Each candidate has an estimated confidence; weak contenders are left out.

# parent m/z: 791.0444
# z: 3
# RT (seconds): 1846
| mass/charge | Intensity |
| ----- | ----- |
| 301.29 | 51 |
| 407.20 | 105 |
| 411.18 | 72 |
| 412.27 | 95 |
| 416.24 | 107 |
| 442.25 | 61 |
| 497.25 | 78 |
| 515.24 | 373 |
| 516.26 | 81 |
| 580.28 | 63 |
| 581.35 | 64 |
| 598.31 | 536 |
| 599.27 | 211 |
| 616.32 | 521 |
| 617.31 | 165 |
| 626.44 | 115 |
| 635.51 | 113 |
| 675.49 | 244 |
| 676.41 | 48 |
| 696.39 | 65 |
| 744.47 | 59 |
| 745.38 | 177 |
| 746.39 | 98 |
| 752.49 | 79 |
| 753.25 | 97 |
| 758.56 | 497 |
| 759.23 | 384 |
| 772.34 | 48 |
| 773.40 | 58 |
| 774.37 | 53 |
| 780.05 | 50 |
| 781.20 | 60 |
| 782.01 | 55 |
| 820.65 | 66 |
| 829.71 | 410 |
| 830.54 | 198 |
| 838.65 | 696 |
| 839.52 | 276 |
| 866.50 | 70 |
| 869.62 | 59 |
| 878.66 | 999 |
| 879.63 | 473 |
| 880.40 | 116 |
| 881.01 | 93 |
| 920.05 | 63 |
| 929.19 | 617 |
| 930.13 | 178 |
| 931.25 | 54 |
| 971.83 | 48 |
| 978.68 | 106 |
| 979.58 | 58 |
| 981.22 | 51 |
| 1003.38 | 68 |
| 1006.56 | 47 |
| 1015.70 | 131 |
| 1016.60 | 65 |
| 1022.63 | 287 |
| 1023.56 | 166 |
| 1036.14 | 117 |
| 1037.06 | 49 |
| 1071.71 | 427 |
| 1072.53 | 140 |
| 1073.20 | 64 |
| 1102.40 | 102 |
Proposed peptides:
* TKADVTPPPDGSTTHNLEVS[Phospho]PK (confidence 95%)
Modifications: phosphorylation on S20 | Theoretical neutral mass: 2370.1104 Da | Mass error: +0.4 ppm | Matched intensity: 58% | Protein match: Zinc finger protein 217 (ZNF217, O75362) | Location: 643-664 | Species: Homo sapiens | Neutral mass: 2370.111 Da
Fragment annotation: y3 = 411.18; y6 = 752.49; y7 = 866.50; y8 = 1003.38; y12++ = 675.49; y16++ = 878.66; y17++ = 929.19; y18++ = 978.68; y19++ = 1036.14; y20++ = 1071.71; b3 = 301.29; b4 = 416.24; b5 = 515.24; b6 = 616.32; b15++ = 753.25; b19++ = 981.22; y4-H3PO4 = 412.27; y9-H3PO4 = 1006.56; y12-H3PO4++ = 626.44; b5-H2O = 497.25; b7-NH3 = 696.39; b20-H3PO4++ = 1015.70; b6-H2O or y11-H3PO4++ = 598.31; y15++ or y16-H3PO4++ = 829.71; b10 or y20-H3PO4++ = 1022.63; precursor-H3PO4+++ = 758.56; b5 M+1 = 516.26; b6 M+1 = 617.31

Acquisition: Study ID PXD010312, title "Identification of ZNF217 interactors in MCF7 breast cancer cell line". This sample is of Homo sapiens origin. Recorded for this sample: strain: MCF7; material: cells; treatment: pull-down with anti-ZNF217 antibody (RIME). Digestion enzyme: trypsin. Spectra were acquired by CID fragmentation; the instrument was LTQ Orbitrap. MS2 resolution: low (0.5 m/z tolerance).